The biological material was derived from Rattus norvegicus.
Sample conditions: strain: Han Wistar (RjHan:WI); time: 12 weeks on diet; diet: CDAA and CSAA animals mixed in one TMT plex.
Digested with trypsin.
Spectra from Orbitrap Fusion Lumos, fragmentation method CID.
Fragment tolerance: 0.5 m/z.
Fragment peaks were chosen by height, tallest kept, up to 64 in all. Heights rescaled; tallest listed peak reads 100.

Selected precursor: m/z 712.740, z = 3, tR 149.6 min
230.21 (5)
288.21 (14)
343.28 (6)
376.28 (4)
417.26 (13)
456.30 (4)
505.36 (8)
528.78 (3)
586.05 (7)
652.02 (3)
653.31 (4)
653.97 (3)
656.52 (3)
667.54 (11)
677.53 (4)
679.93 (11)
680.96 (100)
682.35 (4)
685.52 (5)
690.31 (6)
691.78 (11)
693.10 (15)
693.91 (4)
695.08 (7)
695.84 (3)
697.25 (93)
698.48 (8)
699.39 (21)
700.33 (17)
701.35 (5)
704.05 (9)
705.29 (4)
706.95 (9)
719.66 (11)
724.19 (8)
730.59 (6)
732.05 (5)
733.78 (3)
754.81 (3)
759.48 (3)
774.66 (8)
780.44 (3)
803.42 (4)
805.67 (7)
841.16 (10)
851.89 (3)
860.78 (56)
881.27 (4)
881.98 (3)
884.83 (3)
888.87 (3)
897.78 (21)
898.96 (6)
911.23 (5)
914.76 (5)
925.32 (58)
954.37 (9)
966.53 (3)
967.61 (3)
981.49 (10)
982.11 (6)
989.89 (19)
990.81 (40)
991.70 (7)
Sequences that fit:
  (tmt)-ILAGDK(tmt)NYITGDELR [0.99]
Modified residues: a TMT 6/10/11-plex tag on the N-terminus and a TMT 6/10/11-plex tag on K6
Formula: C89[13C]8H160N22[15N]2O29
Share of listed intensity explained: 38%
Protein's organism: Rattus norvegicus
Measured neutral mass: 2135.198 Da
Order taken from the database: G4-D5, K6-N7, G11-D12
Peak labels:
* 288.21 = y2
* 417.26 = y3
* 690.31 = y6
* 803.42 = y7
* 966.53 = y8
* 719.66 = y10++
* 805.67 = y12++
* 841.16 = y13++
* 897.78 = y14++
* 343.28 = b1
* 456.30 = b2
* 699.39 = b5
* 586.05 = b7++
* 667.54 = b8++
* 724.19 = b9++
* 774.66 = b10++
* 860.78 = b12++
* 925.32 = b13++
* 981.49 = b14++
* 706.95 = prec-H2O+++